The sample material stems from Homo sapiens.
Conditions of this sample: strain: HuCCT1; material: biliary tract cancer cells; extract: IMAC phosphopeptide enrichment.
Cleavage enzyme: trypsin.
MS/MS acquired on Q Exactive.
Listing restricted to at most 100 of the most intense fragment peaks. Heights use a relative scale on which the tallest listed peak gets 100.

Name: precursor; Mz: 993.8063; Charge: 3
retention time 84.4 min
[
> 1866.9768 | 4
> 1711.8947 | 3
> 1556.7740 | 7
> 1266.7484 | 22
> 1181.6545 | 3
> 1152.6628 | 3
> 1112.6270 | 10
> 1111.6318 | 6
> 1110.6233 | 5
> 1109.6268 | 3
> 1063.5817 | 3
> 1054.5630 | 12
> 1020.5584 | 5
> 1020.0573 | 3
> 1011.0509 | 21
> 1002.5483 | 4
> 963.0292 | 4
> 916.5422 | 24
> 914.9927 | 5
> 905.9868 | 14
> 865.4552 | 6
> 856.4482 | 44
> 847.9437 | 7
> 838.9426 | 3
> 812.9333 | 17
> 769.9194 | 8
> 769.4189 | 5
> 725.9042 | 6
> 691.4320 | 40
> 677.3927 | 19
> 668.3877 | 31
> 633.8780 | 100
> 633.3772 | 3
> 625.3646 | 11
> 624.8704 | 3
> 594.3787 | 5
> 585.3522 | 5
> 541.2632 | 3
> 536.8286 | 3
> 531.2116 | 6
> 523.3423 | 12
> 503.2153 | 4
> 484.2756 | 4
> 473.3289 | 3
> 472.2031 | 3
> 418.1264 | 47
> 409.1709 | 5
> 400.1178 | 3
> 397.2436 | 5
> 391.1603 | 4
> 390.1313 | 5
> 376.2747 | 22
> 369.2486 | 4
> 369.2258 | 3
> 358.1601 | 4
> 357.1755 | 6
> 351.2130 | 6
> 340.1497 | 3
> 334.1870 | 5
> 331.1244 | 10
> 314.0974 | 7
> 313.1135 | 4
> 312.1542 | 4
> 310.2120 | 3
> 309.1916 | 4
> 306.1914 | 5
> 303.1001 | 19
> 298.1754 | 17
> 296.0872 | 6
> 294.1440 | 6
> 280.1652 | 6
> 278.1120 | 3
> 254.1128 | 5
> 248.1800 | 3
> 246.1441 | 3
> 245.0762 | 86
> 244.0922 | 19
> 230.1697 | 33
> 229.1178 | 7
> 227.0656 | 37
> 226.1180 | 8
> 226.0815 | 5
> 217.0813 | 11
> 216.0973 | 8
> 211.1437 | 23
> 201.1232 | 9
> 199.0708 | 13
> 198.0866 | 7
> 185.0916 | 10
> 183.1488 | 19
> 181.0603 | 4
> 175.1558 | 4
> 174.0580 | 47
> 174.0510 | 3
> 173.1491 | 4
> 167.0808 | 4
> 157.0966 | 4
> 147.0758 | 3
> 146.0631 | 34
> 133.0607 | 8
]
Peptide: [Acetyl]-MEDLDQSPLVSSSDS[Phospho]PPRPQPAFK[TMT6plex] (prob. 90%) / [Acetyl]-MEDLDQSPLVSSS[Phospho]DSPPRPQPAFK[TMT6plex] (prob. 5%)
Localization is not certain.
Modifications: acetylation on the N-terminus, phosphorylation on S15 and a TMT 6/10/11-plex tag on K24
Intensity explained: 81%
Bond coverage: 12 of 23
Source protein: Reticulon-4 (RTN4, Q9NQC3)
Protein positions: 1-24
Order not fixed by the main ion series: D5-S15, P19-Q20
Ion assignments, assuming the first: a1 at 146.0631 | int. SP-CO at 157.0966 | int. SP-H2O at 167.0808 | b1 at 174.0580 | int. PL-CO at 183.1488 | int. SP at 185.0916 | int. QS-H2O at 198.0866 | int. DL-CO at 201.1232 | int. PL at 211.1437 | int. QS at 216.0973 | int. ED-CO at 217.0813 | int. PQ at 226.1180 | int. ED-H2O at 227.0656 | int. DL at 229.1178 | whole tag at 230.1697 | int. DQ at 244.0922 | int. ED at 245.0762 | int. SPL-H2O at 280.1652 | int. SPL at 298.1754 | b2 at 303.1001 | int. PLV at 310.2120 | int. DQS-H2O at 313.1135 | int. DQS at 331.1244 | int. EDL-H2O at 340.1497 | int. PPR at 351.2130 | int. LDQ at 357.1755 | int. EDL at 358.1601 | y1 at 376.2747 | a3 at 390.1313 | int. SPLV at 397.2436 | b3-H2O at 400.1178 | b3 at 418.1264 | int. DLDQ at 472.2031 | int. PLVSS at 484.2756 | a4 at 503.2153 | y2 at 523.3423 | b4 at 531.2116 | y7++ at 536.8286 | y8++ at 585.3522 | y3 at 594.3787 | y9-NH3++ at 625.3646 | y9++ at 633.8780 | y10-H3PO4++ at 668.3877 | y4 at 691.4320 | y11-H3PO4++ at 725.9042 | y12-H3PO4++ at 769.4189 | y12-H3PO4++ isotope at 769.9194 | y13-H3PO4++ at 812.9333 | y14-H3PO4++ at 856.4482 | y15-H3PO4++ at 905.9868 | y6 at 916.5422 | y17-H3PO4++ at 1011.0509 | y18-H3PO4++ at 1054.5630 | y8-NH3 at 1152.6628 | y9 at 1266.7484 | y14-H3PO4 at 1711.8947